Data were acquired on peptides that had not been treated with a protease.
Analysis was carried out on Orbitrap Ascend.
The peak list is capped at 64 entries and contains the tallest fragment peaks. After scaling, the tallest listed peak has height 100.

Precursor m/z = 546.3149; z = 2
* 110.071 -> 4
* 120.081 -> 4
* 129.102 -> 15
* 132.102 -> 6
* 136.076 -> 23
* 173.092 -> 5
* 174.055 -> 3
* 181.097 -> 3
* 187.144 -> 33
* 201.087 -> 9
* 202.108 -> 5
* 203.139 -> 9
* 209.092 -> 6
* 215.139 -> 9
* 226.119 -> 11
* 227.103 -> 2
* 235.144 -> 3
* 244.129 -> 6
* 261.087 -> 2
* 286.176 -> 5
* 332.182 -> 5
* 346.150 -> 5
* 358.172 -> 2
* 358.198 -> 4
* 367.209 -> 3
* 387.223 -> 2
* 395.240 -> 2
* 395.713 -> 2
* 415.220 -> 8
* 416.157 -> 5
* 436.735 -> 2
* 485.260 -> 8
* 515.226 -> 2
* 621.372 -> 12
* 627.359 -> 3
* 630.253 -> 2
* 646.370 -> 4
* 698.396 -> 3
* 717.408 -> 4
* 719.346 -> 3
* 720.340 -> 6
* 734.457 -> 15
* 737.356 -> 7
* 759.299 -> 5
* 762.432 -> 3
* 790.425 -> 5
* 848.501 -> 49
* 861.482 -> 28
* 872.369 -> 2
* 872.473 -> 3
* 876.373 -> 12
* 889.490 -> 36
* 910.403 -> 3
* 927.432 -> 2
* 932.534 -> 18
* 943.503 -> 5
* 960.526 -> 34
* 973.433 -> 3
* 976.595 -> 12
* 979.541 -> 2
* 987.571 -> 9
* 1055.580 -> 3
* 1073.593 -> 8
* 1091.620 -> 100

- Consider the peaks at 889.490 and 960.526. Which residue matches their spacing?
  The gap amounts to 71.036; the matching residue is alanine (A) at residue mass 71.037.

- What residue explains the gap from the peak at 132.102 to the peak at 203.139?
  A gap of 71.037 fits alanine (A), residue mass 71.037.

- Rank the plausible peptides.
  DKNIRYVAL (99%)

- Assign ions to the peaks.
  y1 (132.102) | imm. Y (136.076) | y2 (203.139) | b2-H2O (226.119) | b2-NH3 (227.103) | b2 (244.129) | b3 (358.172) | b6(2+) (395.713) | b7-NH3(2+) (436.735) | y5 (621.372) | b5 (627.359) | y6 (734.457) | a6 (762.432) | b6 (790.425) | y7 (848.501) | b7 (889.490) | a8 (932.534) | b8-NH3 (943.503) | b8 (960.526) | y8 (976.595) | precursor (1091.620)

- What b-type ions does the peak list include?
  b2, b3, b5, b6, b7 and b8.

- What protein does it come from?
  AP-1 complex subunit gamma-1 (AP1G1, O43747), residues 321 to 329.